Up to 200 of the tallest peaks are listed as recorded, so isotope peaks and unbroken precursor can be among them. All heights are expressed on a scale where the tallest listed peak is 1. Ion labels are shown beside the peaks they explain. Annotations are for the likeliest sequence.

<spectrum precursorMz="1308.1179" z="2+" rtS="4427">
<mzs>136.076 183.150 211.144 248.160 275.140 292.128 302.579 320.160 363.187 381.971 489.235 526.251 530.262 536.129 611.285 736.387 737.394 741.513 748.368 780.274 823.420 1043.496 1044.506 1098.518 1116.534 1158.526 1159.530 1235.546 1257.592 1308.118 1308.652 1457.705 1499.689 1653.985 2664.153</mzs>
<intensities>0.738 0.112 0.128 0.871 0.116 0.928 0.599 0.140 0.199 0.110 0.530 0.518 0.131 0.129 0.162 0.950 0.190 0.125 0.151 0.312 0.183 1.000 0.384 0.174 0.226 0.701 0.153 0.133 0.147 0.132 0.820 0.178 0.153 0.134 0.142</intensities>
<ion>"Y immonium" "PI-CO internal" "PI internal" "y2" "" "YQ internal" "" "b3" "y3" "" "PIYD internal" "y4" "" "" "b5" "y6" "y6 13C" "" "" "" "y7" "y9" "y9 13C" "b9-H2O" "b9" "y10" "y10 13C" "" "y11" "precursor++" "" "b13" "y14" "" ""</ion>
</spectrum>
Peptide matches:
#1 GVYQYVDKYGANVDGYSPIYDTK - near certain, 99%
Mods: none | Chemical formula: C120H171N27O39 | Precursor mass error: -0.6 ppm | Share of listed intensity explained: 75% | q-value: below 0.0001

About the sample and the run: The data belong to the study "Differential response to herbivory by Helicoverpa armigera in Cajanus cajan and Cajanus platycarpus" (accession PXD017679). Material from Cajanus cajan was analysed. Sample details: material: leaf. Digest: trypsin. Data acquired on Q Exactive HF.